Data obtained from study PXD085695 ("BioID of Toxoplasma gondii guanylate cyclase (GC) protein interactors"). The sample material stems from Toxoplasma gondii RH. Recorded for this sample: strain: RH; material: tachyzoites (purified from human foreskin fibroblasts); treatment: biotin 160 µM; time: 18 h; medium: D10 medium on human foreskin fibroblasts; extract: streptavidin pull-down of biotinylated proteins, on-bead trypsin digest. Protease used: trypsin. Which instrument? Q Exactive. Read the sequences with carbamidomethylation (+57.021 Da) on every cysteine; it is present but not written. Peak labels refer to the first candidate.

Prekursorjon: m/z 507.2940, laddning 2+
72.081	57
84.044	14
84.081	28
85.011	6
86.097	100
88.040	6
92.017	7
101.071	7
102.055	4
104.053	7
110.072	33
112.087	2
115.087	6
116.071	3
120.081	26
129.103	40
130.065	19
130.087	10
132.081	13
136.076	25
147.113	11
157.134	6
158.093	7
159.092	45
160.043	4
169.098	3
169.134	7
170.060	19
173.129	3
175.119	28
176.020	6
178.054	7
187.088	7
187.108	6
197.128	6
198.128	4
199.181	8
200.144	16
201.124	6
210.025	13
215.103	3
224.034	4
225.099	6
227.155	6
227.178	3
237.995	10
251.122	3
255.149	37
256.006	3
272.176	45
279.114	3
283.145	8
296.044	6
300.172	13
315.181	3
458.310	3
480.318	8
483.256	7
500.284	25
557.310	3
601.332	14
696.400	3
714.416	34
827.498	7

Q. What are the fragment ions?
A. y1 = 175.119 | y4 = 500.284 | y5 = 601.332 | y6 = 714.416 | y7 = 827.498 | b2 = 300.172 | y1-NH3 = 158.093 | y4-NH3 = 483.256 | y6-H2O = 696.400 | a2 = 272.176 | int PV-CO = 169.134 | int PV = 197.128 | int LL-CO = 199.181 | int LL = 227.178 | immonium V = 72.081 | immonium E-H2O = 84.044 | immonium L/I = 86.097 | immonium E = 102.055 | immonium R-NH3 = 112.087 | immonium W = 159.092

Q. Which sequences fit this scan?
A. WLLTPVER [secure]

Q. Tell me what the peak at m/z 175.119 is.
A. The signal at m/z 175.119 corresponds to y1, namely the last residue (R), charge 1+.

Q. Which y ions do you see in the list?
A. y1, y4, y5, y6 and y7.

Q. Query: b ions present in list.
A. b2.

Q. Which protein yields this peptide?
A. Lysophospholipase, putative (BN1205_033790, B9QG70), residues 397 to 404.